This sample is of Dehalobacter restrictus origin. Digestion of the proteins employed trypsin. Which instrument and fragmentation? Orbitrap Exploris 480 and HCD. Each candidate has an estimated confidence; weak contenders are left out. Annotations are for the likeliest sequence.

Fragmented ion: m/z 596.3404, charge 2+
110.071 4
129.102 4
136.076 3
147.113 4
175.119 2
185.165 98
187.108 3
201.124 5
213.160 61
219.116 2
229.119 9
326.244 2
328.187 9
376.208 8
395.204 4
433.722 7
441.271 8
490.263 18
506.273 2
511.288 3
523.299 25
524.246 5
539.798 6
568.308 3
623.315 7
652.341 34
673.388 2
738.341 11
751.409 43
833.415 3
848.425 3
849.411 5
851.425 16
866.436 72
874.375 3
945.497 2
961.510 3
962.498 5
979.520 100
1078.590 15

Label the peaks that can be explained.
129.102 (y1-H2O+); 136.076 (imm Y); 147.113 (y1+); 185.165 (a2+); 201.124 (int ID-CO); 213.160 (b2+); 229.119 (int ID); 326.244 (b3+); 328.187 (int VID); 376.208 (y6++); 433.722 (y7++); 441.271 (b4+); 490.263 (y8++); 506.273 (y4-NH3+); 523.299 (y4+); 539.798 (y9++); 652.341 (y5+); 751.409 (y6+); 848.425 (y7-H2O+); 849.411 (y7-NH3+); 866.436 (y7+); 961.510 (y8-H2O+); 962.498 (y8-NH3+); 979.520 (y8+); 1078.590 (y9+)

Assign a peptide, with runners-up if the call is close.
{"IVIDVEGYRK": "near certain"}

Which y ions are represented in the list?
y1, y4, y5, y6, y7, y8 and y9.